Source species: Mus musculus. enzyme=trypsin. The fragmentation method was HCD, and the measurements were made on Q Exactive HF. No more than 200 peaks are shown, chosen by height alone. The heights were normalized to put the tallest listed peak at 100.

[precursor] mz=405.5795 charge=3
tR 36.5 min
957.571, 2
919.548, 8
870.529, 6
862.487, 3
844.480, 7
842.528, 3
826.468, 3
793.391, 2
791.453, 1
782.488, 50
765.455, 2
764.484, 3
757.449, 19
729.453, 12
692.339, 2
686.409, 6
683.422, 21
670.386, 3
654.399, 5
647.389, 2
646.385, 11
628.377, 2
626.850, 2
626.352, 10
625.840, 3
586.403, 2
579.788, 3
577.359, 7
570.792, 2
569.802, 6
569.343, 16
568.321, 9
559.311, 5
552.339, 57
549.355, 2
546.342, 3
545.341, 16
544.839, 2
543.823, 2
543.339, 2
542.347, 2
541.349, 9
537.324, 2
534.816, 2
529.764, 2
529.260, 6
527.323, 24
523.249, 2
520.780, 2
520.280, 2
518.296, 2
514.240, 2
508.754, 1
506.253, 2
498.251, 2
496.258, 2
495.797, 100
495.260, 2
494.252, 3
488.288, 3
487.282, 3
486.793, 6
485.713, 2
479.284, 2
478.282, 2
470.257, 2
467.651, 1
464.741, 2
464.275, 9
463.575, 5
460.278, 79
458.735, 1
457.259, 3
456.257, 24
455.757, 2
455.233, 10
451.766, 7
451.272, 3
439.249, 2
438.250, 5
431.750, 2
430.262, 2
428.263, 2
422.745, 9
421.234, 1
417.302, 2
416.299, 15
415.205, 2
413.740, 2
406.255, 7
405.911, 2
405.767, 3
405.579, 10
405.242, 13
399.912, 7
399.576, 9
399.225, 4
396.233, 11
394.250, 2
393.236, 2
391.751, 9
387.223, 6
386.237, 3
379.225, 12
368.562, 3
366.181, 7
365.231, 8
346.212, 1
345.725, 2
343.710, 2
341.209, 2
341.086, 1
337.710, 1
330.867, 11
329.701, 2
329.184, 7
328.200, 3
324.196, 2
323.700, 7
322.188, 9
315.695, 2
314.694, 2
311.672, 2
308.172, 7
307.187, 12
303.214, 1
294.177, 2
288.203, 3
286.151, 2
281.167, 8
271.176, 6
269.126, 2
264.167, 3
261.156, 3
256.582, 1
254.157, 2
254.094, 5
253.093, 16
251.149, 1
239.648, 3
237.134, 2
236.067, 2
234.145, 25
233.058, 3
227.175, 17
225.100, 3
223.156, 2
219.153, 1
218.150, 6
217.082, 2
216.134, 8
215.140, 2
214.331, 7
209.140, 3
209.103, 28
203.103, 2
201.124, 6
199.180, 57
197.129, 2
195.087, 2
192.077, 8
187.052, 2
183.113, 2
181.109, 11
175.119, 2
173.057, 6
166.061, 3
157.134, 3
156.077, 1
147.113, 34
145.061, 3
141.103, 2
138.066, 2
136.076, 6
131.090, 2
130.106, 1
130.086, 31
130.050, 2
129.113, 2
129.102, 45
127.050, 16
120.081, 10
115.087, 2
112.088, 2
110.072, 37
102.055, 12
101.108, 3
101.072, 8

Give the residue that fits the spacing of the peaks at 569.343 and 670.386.
The gap is 101.043, which matches threonine (T), residue mass 101.048.

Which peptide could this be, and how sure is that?
ERLGLTEIRK
Est. probability: 99%

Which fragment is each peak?
imm. K 101.108; a1 102.055; imm. R-NH3 112.088; y1-H2O 129.102; imm. R 129.113; y1-NH3 130.086; y1-NH3+i 131.090; y1 147.113; y4-H2O(2+) 264.167; b2-NH3 269.126; b2 286.151; y2 303.214; y5-H2O(2+) 314.694; y5(2+) 323.700; precursor-H2O(3+) 399.576; precursor-H2O(3+)+i 399.912; precursor(3+) 405.579; precursor(3+)+i 405.911; y3 416.299; y3+i 417.302; a4 428.263; b4-H2O 438.250; b4 456.257; b4+i 457.259; y4-H2O 527.323; b9(2+) 534.816; a5 541.349; y9(2+) 543.339; y4 545.341; y4+i 546.342; b5 569.343; y5-H2O 628.377; y5 646.385; y5+i 647.389; b6 670.386

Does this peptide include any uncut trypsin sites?
Uncut after R2 and R9; total 2.

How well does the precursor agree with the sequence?
The theoretical m/z is 405.5787, which gives an error of +2.0 ppm.